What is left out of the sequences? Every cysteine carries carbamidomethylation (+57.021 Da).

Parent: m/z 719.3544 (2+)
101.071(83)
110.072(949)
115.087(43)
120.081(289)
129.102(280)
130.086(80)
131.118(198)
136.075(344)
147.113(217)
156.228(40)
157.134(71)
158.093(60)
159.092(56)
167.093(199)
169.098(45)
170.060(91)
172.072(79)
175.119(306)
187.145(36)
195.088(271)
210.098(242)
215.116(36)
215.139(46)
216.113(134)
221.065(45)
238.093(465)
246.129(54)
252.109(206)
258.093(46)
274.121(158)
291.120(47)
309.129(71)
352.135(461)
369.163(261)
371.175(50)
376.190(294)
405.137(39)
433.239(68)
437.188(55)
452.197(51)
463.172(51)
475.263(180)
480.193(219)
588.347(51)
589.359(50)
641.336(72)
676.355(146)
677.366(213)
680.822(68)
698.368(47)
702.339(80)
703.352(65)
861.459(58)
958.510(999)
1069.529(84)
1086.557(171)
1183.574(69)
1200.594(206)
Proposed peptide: [+43.0058]-GHNQPCLLVGSGR
Probability: 99%
Modified residues: carbamylation on the N-terminus; Chemical formula: C58H96N22O19S; Matched intensity: 58%; Bonds covered: 8 of 12; From protein: Multifunctional protein CAD (CAD, P27708); Taxon: Homo sapiens
Interpreted peaks: 958.510: y9; 110.072: Imm-H; 238.093: b2; 352.135: b3; 175.119: y1; 376.190: y4; 210.098: a2; 480.193: b4; 1200.594: y11; 252.109: int(HN); 475.263: y5; 1086.557: y10; 274.121: int(CL); 1069.529: y10-NH3; 101.071: Imm-Q; 1183.574: y11-NH3; 158.093: y1-NH3; 861.459: y8; 463.172: b4-NH3; 588.347: y6; 452.197: a4; 371.175: int(PCL); 215.116: y2-NH3

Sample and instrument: Origin (species): Homo sapiens. Experimental condition: material: lung tissue; clinical group: lung squamous cell carcinoma tumor; method: label-free LC-MS/MS, Q Exactive, basic reversed-phase fractionation; fraction: bRPLC fraction 02. The sample was digested using trypsin. The data were collected using HCD fragmentation.